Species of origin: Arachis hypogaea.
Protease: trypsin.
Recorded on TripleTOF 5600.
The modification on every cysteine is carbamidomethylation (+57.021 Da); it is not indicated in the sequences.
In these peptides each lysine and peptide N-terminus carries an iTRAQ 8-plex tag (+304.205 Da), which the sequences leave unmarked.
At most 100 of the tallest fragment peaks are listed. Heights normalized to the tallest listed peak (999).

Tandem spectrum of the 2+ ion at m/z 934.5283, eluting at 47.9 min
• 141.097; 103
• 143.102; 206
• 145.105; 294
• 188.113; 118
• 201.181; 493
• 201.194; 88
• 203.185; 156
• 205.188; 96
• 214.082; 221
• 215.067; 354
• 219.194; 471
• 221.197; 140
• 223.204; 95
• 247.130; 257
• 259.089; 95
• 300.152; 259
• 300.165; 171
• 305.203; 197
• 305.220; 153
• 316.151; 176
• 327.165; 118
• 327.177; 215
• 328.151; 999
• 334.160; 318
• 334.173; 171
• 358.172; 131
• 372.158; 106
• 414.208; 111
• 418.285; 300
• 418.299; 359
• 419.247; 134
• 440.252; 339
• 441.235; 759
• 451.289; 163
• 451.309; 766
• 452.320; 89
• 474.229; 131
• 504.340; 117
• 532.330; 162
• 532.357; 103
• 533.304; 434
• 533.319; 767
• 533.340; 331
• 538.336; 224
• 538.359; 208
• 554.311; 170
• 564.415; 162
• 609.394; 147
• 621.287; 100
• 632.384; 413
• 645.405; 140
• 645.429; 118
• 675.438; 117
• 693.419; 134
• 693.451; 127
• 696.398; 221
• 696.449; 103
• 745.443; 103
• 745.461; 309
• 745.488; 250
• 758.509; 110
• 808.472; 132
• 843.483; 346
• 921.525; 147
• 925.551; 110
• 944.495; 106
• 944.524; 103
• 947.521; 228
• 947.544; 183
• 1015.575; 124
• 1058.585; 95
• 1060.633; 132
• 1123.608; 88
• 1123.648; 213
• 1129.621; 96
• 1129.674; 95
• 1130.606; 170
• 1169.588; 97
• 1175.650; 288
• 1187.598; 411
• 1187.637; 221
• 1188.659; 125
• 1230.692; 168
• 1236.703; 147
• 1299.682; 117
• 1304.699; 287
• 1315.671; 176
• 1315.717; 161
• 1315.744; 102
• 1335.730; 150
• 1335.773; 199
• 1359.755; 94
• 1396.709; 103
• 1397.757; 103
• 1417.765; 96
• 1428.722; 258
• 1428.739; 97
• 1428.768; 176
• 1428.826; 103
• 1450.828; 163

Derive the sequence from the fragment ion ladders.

For precursor m/z 934.5283 and charge 2+: neutral mass 1867.042 Da.

y series | from C-terminus | start H2O + H+ (19.018):
y1 451.309: +432.291 = K(+304.21)
y3 693.451: +242.142 = a mass that would fit E + L/I
y4 808.472: +115.021 = D
y(n) 1123.608: +315.136 = a mass that would fit E + W
y(n) 1236.703: +113.095 = L/I
y(n) 1335.773: +99.070 = V
End of the y ladder to MH+: 532.28 = maybe N + N, after taking off the terminal +304.21

Stepping through the b ions from the N-terminus, beginning from a proton (1.007):
b1 418.299: +417.292 = L/I with the terminal +304.21
b2 533.319: +115.020 = D
b3 632.384: +99.065 = V
b(n) 947.544: +315.160 = residues not identified by this step
b(n) 1060.633: +113.089 = L/I
b(n) 1175.650: +115.017 = D
b(n) 1304.699: +129.049 = E
b(n) 1417.765: +113.066 = L/I
Going from the last b ion to the whole peptide (MH+ minus water): 432.27 = K(+304.21)

Between the cleavages of b 947.544 and y 1123.608, by the precursor mass: 202.10 = a mass that would fit A + M, or T + T

Combined: LDVL{202.10}LDELK. These steps give only the mass of each gap. I and L are not distinguished.

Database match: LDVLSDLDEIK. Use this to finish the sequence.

SD weighs 202.059, for the gap of 202.10.
Peptide mass: 1867.076 Da (calculated).

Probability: 99%
Fragment assignments:
451.31,y1
564.42,y2
693.45,y3
808.47,y4
921.53,y5
1123.61,y7
1236.70,y8
1335.77,y9
1450.83,y10
418.30,b1
533.32,b2
632.38,b3
745.49,b4
947.54,b6
1060.63,b7
1175.65,b8
1304.70,b9
1417.77,b10
675.44,y3-H2O
925.55,p-H2O²⁺
316.15,LSD internal
452.32,y1+i